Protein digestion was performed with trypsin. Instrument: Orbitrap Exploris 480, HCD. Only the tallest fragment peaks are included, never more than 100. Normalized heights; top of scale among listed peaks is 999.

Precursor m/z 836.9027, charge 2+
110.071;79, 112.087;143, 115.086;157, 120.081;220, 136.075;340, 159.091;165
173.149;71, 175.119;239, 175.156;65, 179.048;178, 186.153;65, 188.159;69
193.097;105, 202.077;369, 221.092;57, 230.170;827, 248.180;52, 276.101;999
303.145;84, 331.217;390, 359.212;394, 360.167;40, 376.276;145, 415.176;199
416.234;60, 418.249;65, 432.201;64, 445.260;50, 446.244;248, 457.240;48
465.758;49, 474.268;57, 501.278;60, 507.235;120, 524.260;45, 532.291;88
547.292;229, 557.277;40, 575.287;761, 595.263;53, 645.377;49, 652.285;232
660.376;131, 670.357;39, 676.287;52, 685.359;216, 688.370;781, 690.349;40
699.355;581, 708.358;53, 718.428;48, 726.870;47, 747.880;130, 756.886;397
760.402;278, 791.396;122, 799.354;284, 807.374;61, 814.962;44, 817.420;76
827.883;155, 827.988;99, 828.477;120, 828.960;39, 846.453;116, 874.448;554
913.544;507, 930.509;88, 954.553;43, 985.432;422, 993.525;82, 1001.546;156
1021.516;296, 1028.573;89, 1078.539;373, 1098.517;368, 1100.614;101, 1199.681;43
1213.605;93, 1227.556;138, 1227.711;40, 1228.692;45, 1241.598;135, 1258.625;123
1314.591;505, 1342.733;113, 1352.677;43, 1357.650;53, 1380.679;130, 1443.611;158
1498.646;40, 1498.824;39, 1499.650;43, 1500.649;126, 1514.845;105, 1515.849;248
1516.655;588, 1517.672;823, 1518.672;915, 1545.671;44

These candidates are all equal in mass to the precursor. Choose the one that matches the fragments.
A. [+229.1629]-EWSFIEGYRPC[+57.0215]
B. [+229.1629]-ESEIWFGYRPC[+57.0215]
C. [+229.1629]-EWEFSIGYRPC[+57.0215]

Final answer: B, [+229.1629]-ESEIWFGYRPC[+57.0215]. Matched b and y ions by option: 12 for A, 20 for B and 12 for C.

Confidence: very high, 99%
Marked peaks: y2 276.101, tag ion 230.170, b4 688.370, b3 575.287, b9^2 699.355, b5 874.448, y10 1314.591, y7 985.432, b1 359.212, a1 331.217, b7 1078.539, y8 1098.517, immonium Y 136.075, b6 1021.516, y6 799.354, b2 446.244, y5 652.285, a3 547.292, immonium F 120.081, y3-NH3 415.176, y1 179.048, immonium W 159.091, immonium R-NH3 112.087, y9 1227.556, b8 1241.598, a4 660.376, b10^2 747.880, b9-NH3 1380.679, a5 846.453, int GY-CO 193.097, a8 1213.605, a6 993.525, a2 418.249, y3 432.201, int GY 221.092, y4 595.263, int FGYR 524.260, b9-H2O^2 690.349, b3-H2O 557.277, b4-H2O 670.357